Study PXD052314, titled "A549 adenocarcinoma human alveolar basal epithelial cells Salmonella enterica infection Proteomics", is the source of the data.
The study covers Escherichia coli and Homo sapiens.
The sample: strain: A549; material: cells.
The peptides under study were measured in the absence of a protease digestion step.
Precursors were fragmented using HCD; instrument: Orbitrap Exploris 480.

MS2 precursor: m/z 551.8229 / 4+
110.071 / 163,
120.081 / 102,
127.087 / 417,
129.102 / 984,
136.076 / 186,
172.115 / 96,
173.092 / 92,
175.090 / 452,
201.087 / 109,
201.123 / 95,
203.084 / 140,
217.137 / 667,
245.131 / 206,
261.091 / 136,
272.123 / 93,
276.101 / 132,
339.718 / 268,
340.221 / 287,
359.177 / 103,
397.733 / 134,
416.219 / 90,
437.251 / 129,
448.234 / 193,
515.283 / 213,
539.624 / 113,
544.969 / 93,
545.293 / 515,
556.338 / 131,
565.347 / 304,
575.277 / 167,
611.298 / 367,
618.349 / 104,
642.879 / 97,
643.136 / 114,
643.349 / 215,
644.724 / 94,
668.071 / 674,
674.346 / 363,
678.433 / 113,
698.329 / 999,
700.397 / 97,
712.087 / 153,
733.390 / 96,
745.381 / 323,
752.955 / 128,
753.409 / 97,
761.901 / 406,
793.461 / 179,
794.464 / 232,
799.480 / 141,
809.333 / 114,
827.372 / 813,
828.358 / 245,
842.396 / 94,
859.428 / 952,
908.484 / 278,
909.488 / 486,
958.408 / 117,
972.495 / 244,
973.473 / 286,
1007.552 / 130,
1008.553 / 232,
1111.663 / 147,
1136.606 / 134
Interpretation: AMAEALIKHKPSVKGRAQLGV (0.60); or other (0.40)
Interpreted peaks:
| m/z | ion |
|---|---|
| 110.071 | imm(H) |
| 175.090 | a2 |
| 203.084 | b2 |
| 556.338 | y11 2+ |
| 668.071 | y19 3+ |
| 700.397 | y7 |
| 752.955 | y14 2+ |
| 1111.663 | y11 |
Probable co-eluting peptide: KGTEVQVDDIKRVY (3+), giving y3 437.251, b5 515.283, y4 565.347, y5 678.433, y6 793.461, y7 908.484, y8 1007.552